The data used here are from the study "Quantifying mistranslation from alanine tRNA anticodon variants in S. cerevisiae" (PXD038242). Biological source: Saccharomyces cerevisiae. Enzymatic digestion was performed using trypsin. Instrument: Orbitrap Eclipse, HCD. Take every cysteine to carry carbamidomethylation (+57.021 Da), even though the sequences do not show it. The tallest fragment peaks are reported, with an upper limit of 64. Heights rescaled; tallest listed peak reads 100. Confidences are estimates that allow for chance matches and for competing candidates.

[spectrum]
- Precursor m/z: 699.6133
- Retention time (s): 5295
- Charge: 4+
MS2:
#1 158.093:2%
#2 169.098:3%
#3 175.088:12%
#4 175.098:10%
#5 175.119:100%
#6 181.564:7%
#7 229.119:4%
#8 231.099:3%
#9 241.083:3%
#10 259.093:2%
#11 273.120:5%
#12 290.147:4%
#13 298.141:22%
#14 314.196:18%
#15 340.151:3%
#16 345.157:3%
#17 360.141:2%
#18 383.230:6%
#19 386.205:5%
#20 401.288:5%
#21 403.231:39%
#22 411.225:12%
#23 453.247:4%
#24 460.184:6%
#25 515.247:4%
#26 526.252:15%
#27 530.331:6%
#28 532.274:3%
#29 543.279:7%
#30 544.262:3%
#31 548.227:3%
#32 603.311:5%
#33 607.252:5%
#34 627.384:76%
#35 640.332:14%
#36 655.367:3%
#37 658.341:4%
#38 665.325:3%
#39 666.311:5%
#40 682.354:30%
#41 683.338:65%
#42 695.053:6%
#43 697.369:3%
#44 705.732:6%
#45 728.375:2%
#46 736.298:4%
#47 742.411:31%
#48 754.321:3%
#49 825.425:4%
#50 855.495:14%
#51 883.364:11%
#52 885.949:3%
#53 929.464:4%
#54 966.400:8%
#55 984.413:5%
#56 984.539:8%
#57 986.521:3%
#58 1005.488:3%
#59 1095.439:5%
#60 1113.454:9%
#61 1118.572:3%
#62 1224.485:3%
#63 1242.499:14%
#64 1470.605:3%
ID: HLTTPFQLSSEVLSHIEIDDSTGLR
P(correct): 0.90
Mods: none | Calculated mass: 2794.4137 Da | Precursor mass error: +3.7 ppm | Backbone bonds with an ion: 9 of 24 | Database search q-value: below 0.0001 | From protein: Glucokinase-1 (GLK1, P17709) | Organism: Saccharomyces cerevisiae
Explained peaks: 175.119 y1 | 929.464 y17++ | 453.247 b4 | 825.425 b7 | 1005.488 y9 | 697.369 b6 | 1118.572 y10 | 885.949 y16++ | 728.375 y13++ | 158.093 y1-NH3